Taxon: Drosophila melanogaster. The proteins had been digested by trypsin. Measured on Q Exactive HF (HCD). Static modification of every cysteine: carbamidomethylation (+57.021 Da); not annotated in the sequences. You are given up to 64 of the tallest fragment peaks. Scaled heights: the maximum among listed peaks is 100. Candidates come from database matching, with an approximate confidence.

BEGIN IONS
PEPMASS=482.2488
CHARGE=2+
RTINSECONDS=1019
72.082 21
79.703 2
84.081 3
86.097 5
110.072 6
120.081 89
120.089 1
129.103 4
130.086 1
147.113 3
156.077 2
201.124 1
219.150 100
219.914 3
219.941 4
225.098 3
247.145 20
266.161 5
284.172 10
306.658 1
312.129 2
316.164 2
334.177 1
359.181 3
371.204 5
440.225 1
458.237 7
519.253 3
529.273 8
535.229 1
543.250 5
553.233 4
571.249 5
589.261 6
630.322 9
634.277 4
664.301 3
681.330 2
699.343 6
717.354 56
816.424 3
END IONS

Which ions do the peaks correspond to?
m/z 147.113: y1 +K
m/z 284.172: y2 +H
m/z 371.204: y3 +S
m/z 458.237: y4 +S
m/z 529.273: y5 +A
m/z 630.322: y6 +T
m/z 717.354: y7 +S
m/z 359.181: y7^2
m/z 816.424: y8 +V
m/z 247.145: b2 +FV
m/z 334.177: b3 +S
m/z 129.103: y1-H2O
m/z 130.086: y1-NH3
m/z 266.161: y2-H2O
m/z 440.225: y4-H2O
m/z 306.658: y6-H2O^2
m/z 699.343: y7-H2O
m/z 316.164: b3-H2O
m/z 219.150: a2
m/z 225.098: int. SH
m/z 312.129: int. SSH
m/z 72.082: imm(V)
m/z 84.081: imm(K-NH3)
m/z 110.072: imm(H)
m/z 120.081: imm(F)

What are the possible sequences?
- FVSTASSHK, very high, 99%

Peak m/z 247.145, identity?
The peak at m/z 247.145 is assigned to b2, which represents the first 2 residues (FV), charge 1+.

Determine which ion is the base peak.
For m/z 219.150, the assignment is a2: the first 2 residues (FV), charge 1+, minus CO.